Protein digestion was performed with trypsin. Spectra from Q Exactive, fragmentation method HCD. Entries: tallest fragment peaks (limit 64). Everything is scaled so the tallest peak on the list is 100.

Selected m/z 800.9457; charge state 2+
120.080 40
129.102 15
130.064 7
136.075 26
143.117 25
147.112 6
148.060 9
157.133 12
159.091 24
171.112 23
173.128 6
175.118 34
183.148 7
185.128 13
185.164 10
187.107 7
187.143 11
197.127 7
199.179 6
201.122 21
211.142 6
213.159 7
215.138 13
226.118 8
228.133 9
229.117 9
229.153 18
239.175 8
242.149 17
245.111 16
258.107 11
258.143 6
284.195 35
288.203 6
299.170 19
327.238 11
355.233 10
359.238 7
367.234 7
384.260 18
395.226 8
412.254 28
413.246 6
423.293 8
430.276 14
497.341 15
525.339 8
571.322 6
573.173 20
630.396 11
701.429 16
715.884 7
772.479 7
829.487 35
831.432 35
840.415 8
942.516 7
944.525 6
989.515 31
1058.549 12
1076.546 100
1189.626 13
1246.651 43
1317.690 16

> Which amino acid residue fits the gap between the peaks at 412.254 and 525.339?
The interval measures 113.085 and matches leucine or isoleucine (L/I), residue mass 113.084.

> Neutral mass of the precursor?
Mass (neutral) 1599.877 Da, computed as (m/z − 1.00728) × 2.

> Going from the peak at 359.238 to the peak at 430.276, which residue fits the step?
The spacing of 71.038 matches alanine (A), whose residue mass is 71.037.

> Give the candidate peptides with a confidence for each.
1. GILAGISC[+57.0215]GAATVAALR (99%)

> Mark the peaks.
1076.546,y11
1246.651,y13
284.195,b3
829.487,y9
175.118,y1
989.515,y10
412.254,b5
143.117,a2
171.112,b2
201.122,int. IS
384.260,a5
242.149,int. LAG
1317.690,y14
701.429,y7
497.341,a6
430.276,y4
1189.626,y12
185.128,int. LA
1058.549,y11-18
157.133,int. LA-28
327.238,a4
630.396,y6
355.233,b4
525.339,b6
715.884,y15^2
359.238,y3
173.128,int. IS-28
288.203,y2
258.143,int. GIS
413.246,y4-17

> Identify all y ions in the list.
y1, y2, y3, y4, y6, y7, y9, y10, y11, y12, y13, y14 and y15.

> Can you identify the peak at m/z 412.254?
m/z 412.254 is identified as b5, representing the first 5 residues (GILAG), charge 1+.

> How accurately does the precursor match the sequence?
Calculated m/z 800.9456 implies an error of +0.1 ppm.